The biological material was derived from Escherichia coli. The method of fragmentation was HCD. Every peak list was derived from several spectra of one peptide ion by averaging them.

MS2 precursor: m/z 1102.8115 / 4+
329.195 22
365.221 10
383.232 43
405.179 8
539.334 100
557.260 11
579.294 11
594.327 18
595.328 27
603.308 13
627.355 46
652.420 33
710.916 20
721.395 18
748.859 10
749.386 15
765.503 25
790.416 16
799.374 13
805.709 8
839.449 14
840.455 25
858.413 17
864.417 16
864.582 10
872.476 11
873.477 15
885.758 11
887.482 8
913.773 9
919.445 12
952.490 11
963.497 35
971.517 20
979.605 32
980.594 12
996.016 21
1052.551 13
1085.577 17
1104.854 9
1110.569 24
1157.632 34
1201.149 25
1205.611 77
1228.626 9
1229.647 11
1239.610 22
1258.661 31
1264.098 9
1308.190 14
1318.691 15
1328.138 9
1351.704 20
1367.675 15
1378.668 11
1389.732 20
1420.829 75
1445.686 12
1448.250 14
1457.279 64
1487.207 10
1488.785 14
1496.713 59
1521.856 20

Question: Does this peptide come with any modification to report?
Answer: No modification to report.

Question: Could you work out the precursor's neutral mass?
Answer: Mass (neutral) 4407.217 Da, computed as (m/z − 1.00728) × 4.

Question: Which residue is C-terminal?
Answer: The residue is arginine (R).

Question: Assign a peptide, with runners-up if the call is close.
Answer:
1. GEIHAAGLDVFEQEPLSVDSPLLSMANVVALPHIGSATHETR (confidence 99%)

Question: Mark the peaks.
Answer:
- internal FEQ, 405.18
- b6, 579.29
- y11^2+, 603.31
- a8, 721.40
- b14^2+, 748.86
- b8, 749.39
- y24^3+, 839.45
- y8, 858.41
- b9, 864.42
- y25^3+, 872.48
- y18^2+, 952.49
- b10, 963.50
- y19^2+, 996.02
- y20^2+, 1052.55
- b11, 1110.57
- y22^2+, 1157.63
- y23^2+, 1201.15
- y11, 1205.61
- b12, 1239.61
- y24^2+, 1258.66
- y25^2+, 1308.19
- y12, 1318.69
- y26^2+, 1351.70
- b13, 1367.68
- y13, 1389.73
- y28-NH3^2+, 1448.25
- y14, 1488.79
- b14, 1496.71

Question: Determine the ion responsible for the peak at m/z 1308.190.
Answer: The ion at m/z 1308.190 is y25^2+, corresponding to the last 25 residues (VDSPLLSMANVVALPHIGSATHETR), charge 2+.